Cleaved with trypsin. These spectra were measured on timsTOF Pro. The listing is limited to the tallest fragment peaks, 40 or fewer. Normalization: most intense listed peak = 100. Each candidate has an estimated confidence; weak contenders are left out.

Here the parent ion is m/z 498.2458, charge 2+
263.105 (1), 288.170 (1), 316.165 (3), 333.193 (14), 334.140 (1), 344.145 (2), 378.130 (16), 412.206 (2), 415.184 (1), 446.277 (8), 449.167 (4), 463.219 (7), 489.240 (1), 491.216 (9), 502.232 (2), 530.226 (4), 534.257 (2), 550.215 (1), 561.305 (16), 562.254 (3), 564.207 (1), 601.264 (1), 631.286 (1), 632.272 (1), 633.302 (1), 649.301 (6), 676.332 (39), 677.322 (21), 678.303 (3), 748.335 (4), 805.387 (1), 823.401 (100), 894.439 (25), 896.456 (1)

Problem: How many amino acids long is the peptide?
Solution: 8 residues.

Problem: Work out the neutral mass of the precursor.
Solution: From (m/z − 1.00728) × 2 we get 994.477 Da.

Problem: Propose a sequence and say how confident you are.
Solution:
  TAFDDLWK (confident, 99%)

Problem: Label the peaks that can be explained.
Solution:
263.105 internal FD
316.165 y(2)-NH3+
333.193 y(2)+
334.140 internal AFD
344.145 internal DDL
378.130 internal FDD
412.206 y(6)++
446.277 y(3)+
449.167 internal AFDD
489.240 precursor-H2O++
491.216 internal FDDL
530.226 internal DDLW
550.215 b(5)+
561.305 y(4)+
676.332 y(5)+
805.387 y(6)-H2O+
823.401 y(6)+
894.439 y(7)+

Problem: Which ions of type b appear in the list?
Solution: b5.

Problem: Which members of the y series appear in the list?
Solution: y2, y3, y4, y5, y6 and y7.